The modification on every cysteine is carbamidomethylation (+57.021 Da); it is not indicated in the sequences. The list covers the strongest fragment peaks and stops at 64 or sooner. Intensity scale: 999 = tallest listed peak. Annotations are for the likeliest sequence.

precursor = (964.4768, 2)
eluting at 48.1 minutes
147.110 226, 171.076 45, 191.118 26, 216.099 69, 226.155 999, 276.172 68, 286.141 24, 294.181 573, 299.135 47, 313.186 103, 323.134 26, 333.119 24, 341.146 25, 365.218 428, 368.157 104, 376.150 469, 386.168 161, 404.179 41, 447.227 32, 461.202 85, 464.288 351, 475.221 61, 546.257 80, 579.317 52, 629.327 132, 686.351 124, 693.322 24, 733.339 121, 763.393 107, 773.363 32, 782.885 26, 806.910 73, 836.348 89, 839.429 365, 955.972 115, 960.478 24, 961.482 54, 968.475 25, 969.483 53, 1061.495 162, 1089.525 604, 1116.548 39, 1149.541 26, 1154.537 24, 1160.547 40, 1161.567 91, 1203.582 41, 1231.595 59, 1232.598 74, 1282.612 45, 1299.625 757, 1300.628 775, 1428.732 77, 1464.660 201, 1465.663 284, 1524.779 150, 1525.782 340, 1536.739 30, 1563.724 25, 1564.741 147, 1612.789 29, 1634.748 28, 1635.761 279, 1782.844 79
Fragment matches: 147.110 -> y1 | 294.181 -> y2 | 365.218 -> y3 | 464.288 -> y4 | 579.317 -> y5 | 839.429 -> y7 | 968.475 -> y8 | 1299.625 -> y11 | 1524.779 -> y13 | 216.099 -> b3 | 404.179 -> b5 | 629.327 -> b7 | 960.478 -> b10 | 1089.525 -> b11 | 1464.660 -> b14 | 1563.724 -> b15 | 1634.748 -> b16 | 276.172 -> y2-H2O | 1282.612 -> y11-NH3 | 1782.844 -> y16-NH3 | 299.135 -> b4-H2O | 386.168 -> b5-H2O | 773.363 -> b15-H2O++ | 955.972 -> prec-NH3++ | 226.155 -> internal PK | 286.141 -> internal TSP | 313.186 -> internal SPK | 376.150 -> internal PYD | 461.202 -> internal PSFE | 475.221 -> internal PYDV | 546.257 -> internal PYDVA | 686.351 -> internal PKPSFE | 693.322 -> internal PYDVAF | 1300.628 -> y11 iso1 | 1465.663 -> b14 iso1
Leading candidate: AGSTSPKPSFEPYDVAFK
Confidence in the match: firm
Other possibilities: none in contention
Chemical formula: C89H130N20O28; Theoretical neutral mass: 1926.9363 Da; Error: +1.4 ppm; Explained intensity: 77%; Order taken from the database: A1-S3, T4-S5, P6-K7, P8-F10, P12-Y13

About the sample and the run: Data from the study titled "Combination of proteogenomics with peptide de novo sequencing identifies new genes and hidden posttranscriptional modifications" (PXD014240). Sample species: Sordaria macrospora. The sample: strain: R19027 (wild type); genotype: wild type; genome: PRJNA391581; material: mycelium; time: 7 days; medium: BMM liquid medium; method: trypsin digestion, pH 8. Proteolysis: trypsin.